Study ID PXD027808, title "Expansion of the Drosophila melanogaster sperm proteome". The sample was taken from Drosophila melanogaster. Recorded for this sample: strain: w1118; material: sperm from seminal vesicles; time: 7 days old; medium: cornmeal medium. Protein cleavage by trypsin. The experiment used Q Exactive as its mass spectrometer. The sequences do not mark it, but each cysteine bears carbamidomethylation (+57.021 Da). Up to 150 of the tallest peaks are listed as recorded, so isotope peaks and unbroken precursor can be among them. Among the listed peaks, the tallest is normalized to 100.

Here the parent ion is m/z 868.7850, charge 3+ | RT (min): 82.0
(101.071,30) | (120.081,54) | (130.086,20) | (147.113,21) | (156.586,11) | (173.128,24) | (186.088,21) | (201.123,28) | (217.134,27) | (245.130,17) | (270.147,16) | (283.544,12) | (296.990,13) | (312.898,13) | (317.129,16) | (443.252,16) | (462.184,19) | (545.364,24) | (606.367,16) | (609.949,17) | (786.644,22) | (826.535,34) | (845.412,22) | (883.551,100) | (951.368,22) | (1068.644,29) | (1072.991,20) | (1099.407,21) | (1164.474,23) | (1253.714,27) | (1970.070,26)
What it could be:
1) MGQEETFQSISLGQGQGPIATALIK - 0.90
Formula: C113H186N30O38S | Calculated monoisotopic mass: 2603.3265 Da | Matched intensity: 59% | Backbone bonds with an ion: 8 of 24 | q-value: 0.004
Fragment ions: 101.07: imm(Q) | 120.08: imm(F) | 130.09: y1-NH3 | 147.11: y1 | 173.13: internal SI-CO | 186.09: internal GQ | 201.12: internal SI | 317.13: b3 | 545.36: y5 | 826.54: y8 | 883.55: y9 | 951.37: b8 | 1068.64: y11 | 1253.71: y13